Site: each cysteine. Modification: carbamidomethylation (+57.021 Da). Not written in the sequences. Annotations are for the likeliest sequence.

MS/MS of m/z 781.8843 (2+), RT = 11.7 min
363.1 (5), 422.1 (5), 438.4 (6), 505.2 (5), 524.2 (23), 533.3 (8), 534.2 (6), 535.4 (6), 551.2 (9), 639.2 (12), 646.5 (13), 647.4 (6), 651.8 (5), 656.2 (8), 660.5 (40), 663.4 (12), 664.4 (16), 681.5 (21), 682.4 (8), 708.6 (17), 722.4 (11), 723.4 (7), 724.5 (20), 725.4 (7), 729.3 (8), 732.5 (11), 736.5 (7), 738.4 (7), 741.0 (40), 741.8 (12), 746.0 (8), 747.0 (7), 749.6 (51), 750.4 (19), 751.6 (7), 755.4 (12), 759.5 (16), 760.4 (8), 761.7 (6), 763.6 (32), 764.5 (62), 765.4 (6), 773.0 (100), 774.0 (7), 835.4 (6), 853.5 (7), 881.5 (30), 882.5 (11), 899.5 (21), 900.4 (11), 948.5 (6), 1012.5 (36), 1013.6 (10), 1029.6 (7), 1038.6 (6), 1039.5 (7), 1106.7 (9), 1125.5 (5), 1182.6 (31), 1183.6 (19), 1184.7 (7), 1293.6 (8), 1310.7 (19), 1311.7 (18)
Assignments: 773.0 precursor-H2O^2 | 1012.5 y8 | 1182.6 y10 | 524.2 y4 | 899.5 y7 | 724.5 y12^2 | 1183.6 y10 isotope | 1310.7 y11 | 1311.7 y11 isotope | 664.4 b6 | 759.5 b7-H2O | 639.2 y5 | 900.4 y7 isotope | 1013.6 y8 isotope | 551.2 b5 | 1293.6 y11-NH3 | 533.3 b5-H2O | 1039.5 b9 | 1125.5 y9 | 363.1 b3-H2O
Match: N(deam)HQGLLLM(ox)DTTFR (confidence 0.55); or NHQ(deam)GLLLM(ox)DTTFR (confidence 0.40)
The peaks do not settle the modification site.

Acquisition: organism=Mus musculus. Experimental condition: strain: Neuro2a; material: cells; treatment: biotin; extract: streptavidin pull-down, SDS-PAGE gel slice, in-gel trypsin digest; method: nanoLC C18, LTQ-Orbitrap Velos Pro, data-dependent CID. Digested with trypsin. Low-resolution MS/MS; allow 0.5 m/z on fragment masses.